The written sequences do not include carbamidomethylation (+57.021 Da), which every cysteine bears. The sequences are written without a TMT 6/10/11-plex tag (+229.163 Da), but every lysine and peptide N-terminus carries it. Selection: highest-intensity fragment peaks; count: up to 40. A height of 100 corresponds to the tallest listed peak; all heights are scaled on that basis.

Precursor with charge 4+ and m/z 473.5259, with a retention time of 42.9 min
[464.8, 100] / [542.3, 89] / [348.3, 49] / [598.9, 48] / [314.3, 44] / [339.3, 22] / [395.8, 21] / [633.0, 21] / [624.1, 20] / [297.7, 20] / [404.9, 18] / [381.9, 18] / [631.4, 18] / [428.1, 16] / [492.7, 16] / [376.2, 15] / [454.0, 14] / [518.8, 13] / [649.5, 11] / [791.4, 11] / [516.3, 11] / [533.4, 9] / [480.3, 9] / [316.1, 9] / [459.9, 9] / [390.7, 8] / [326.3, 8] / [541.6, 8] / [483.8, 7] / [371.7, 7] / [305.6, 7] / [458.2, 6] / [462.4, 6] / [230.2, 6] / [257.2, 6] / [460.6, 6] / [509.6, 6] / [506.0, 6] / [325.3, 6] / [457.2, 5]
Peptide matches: {"LHNTIVEIN[Deamidated]NHK": 0.95, "LHNTIVEINN[Deamidated]HK": 0.05}
The peaks do not settle the modification site.
Modifications: deamidation on N9
Chemical formula: C78[13C]8H141N21[15N]2O24
Calculated mass: 1890.0729 Da
Mass error: +0.8 ppm
Matched intensity: 58%
Bonds covered: 10 of 11
Protein match: Structural maintenance of chromosomes protein 4 (SMC4, Q9NTJ3)
Neutral mass: 1890.074 Da
Stretches of unproven order: L1-H2
Assignments under the best match: [(542.3, "y7^2"), (348.3, "b4^2"), (598.9, "y8^2"), (314.3, "y3^2"), (633.0, "b9^2"), (624.1, "b9-H2O^2"), (297.7, "b3^2"), (404.9, "b5^2"), (492.7, "y6^2"), (376.2, "y1"), (518.8, "b7^2"), (649.5, "y9^2"), (791.4, "b5-NH3"), (533.4, "y7-H2O^2"), (480.3, "b2"), (483.8, "y6-H2O^2"), (371.7, "y4^2"), (462.4, "b2-H2O"), (257.2, "y2^2")]

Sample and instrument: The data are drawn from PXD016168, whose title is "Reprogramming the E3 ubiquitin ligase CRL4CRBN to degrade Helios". The sample is from Homo sapiens. Sample conditions: run type: fraction series; strain: Jurkat; material: cells; health: T-cell acute lymphoblastic leukemia cell line; time: 4 hours; tmt channels: vehicle (DMSO) x3, ALV1 1 µM, ALV2 1 µM; fraction: 4. Protein cleavage by trypsin. Run on Orbitrap Fusion Lumos, fragmented with CID. The fragment scans are low resolution (about ±0.5 m/z).